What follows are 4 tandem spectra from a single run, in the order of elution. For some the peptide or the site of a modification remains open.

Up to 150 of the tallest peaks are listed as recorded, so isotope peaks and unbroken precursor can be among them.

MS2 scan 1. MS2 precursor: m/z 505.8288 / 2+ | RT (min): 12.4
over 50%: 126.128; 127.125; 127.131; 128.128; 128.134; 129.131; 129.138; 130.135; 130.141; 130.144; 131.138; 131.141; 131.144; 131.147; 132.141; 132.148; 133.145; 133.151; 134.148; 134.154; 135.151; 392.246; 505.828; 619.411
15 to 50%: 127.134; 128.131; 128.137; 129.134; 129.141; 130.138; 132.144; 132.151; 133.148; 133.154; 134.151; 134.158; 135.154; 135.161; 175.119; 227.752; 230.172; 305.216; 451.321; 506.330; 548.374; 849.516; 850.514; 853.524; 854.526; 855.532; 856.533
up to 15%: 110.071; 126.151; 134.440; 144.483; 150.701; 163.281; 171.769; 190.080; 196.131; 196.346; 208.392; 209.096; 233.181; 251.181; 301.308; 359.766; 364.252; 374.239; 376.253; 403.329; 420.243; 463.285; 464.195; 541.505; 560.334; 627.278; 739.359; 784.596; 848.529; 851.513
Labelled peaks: -
Matches: unassigned

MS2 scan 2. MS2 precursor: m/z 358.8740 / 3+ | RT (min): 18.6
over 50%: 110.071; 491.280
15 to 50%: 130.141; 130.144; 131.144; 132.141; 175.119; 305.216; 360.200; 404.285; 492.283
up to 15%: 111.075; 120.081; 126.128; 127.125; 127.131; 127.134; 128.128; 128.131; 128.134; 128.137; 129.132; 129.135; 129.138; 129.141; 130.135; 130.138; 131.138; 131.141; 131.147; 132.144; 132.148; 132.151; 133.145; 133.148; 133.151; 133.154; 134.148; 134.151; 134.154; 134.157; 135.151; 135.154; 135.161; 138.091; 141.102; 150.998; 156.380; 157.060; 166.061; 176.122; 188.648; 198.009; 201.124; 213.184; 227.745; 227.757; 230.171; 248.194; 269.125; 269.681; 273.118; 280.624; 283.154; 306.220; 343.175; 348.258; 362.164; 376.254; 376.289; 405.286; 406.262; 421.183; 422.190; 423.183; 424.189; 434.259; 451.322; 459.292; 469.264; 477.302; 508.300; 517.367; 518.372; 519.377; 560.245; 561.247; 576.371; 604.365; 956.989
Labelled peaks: -
Matches: not identified

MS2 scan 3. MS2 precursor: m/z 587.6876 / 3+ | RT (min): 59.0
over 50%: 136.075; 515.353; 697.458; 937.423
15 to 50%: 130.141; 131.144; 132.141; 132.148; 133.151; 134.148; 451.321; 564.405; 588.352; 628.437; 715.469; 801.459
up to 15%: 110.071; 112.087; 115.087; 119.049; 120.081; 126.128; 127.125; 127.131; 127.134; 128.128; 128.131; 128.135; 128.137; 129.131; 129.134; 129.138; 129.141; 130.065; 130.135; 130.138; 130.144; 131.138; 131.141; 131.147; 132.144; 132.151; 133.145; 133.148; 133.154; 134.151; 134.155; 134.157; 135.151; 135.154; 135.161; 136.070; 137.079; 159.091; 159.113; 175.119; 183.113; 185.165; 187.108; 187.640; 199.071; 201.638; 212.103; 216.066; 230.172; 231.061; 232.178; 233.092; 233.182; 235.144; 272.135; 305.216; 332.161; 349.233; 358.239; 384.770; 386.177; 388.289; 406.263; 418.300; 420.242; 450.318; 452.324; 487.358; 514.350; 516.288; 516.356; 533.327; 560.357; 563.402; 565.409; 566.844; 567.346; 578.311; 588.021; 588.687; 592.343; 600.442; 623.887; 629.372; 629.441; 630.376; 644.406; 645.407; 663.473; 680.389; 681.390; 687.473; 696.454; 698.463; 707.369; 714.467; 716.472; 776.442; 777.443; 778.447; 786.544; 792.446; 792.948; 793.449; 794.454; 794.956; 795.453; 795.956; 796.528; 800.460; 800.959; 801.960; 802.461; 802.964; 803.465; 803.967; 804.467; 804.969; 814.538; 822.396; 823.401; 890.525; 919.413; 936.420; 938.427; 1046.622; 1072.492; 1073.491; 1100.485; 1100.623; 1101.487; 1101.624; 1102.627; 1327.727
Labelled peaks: 134.15 reporter ion; 133.15 reporter ion; 132.15 reporter ion; 132.14 reporter ion; 130.14 reporter ion; 131.14 reporter ion; 128.13 reporter ion; 133.15 reporter ion; 127.13 reporter ion; 130.14 reporter ion; 129.14 reporter ion; 134.16 reporter ion; 126.13 reporter ion; 129.13 reporter ion; 134.16 reporter ion; 130.14 reporter ion; 131.14 reporter ion; 131.15 reporter ion; 131.14 reporter ion; 135.15 reporter ion; 127.13 reporter ion; 128.14 reporter ion; 305.22 cleaved tag; 135.16 reporter ion; 132.15 reporter ion; 133.15 reporter ion; 129.13 reporter ion; 128.14 reporter ion; 133.15 reporter ion; 132.14 reporter ion; 134.15 reporter ion; 130.14 reporter ion; 127.13 reporter ion; 129.14 reporter ion; 135.15 reporter ion; 128.13 reporter ion; 120.08 imm. F; 175.12 y1; 1100.62 y9; 776.44 y6; 629.37 y5; 418.30 b1; 644.41 b3-NH3; 516.29 y4; 112.09 imm. R-NH3; 566.84 b7^2; 630.38 y5 M+1; 272.14 y2-NH3; 386.18 y3-NH3; 645.41 b3-NH3 M+1
Matches:
#1 (+304.21)-LSRPNIFILNNR, highly likely
Theoretical neutral mass: 1760.0382 Da; From protein: Mitofusin-2 (MFN2, O95140); Position in protein: 248-259; Taxon: Homo sapiens

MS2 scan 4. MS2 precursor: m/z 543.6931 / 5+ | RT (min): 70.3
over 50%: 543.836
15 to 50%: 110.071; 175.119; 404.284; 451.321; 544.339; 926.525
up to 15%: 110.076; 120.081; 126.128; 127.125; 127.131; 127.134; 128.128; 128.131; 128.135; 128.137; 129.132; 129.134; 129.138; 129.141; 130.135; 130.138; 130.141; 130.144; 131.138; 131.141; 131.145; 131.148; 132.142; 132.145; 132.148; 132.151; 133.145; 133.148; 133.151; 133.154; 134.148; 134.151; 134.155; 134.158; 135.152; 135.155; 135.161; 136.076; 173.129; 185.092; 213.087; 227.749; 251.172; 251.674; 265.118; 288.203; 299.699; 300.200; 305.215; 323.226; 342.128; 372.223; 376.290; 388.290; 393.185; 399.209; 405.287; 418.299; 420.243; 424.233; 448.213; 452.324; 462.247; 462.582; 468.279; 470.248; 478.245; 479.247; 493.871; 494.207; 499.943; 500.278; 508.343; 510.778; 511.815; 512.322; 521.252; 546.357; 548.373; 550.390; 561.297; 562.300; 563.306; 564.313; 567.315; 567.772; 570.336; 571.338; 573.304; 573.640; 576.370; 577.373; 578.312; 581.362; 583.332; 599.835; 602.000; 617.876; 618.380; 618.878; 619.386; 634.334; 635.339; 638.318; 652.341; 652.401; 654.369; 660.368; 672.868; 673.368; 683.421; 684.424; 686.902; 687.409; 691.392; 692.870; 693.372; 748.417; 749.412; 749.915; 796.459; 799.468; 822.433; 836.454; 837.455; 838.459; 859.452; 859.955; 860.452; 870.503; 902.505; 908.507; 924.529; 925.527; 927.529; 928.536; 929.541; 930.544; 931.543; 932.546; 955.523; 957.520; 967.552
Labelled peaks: -
Matches: not identified

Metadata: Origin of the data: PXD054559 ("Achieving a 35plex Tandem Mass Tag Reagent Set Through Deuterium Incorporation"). Source organism: Homo sapiens. Experimental condition: material: cells. Digest: trypsin. The data were collected using HCD fragmentation.